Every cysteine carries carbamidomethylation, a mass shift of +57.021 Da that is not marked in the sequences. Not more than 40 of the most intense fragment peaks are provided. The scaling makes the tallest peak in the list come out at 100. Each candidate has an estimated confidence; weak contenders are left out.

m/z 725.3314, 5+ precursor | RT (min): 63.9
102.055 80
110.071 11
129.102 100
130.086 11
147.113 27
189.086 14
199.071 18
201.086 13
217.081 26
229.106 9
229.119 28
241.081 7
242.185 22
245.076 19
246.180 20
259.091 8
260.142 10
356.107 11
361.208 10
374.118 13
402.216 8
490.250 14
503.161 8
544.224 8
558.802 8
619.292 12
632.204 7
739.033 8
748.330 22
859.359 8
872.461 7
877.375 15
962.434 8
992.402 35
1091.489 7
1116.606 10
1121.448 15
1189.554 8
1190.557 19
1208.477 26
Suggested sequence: LKCGSGPVHISGQHLVAVEEDAESEDEEEEDVK via the M+1 peak
Reliability: 80%
Lower-ranked matches: LKCGSGPVHISGQ(+0.98)HLVAVEEDAESEDEEEEDVK (5%)
Measured neutral mass: 3621.621 Da (M+1 peak)
Annotated peaks (first sequence): 147.113 is y1; 246.180 is y2; 361.208 is y3; 490.250 is y4; 619.292 is y5; 748.330 is y6; 877.375 is y7; 992.402 is y8; 1121.448 is y9; 1208.477 is y10; 242.185 is b2; 402.216 is b3; 129.102 is y1-H2O; 130.086 is y1-NH3; 859.359 is y7-H2O; 356.107 is int. EED-H2O; 374.118 is int. EED; 503.161 is int. EDEE; 102.055 is immonium E; 110.071 is immonium H

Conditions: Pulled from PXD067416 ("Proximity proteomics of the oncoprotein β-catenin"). The sample analysed here came from Homo sapiens. The sample: strain: HEK293T; material: cells, streptavidin pull-down of biotinylated proteins; treatment: biotin; dose: 500 µM biotin; time: 3 h biotin labelling; medium: DMEM with 10% fetal bovine serum. Digested with trypsin. Instrument used: LTQ Orbitrap Velos. Fragmentation used: HCD.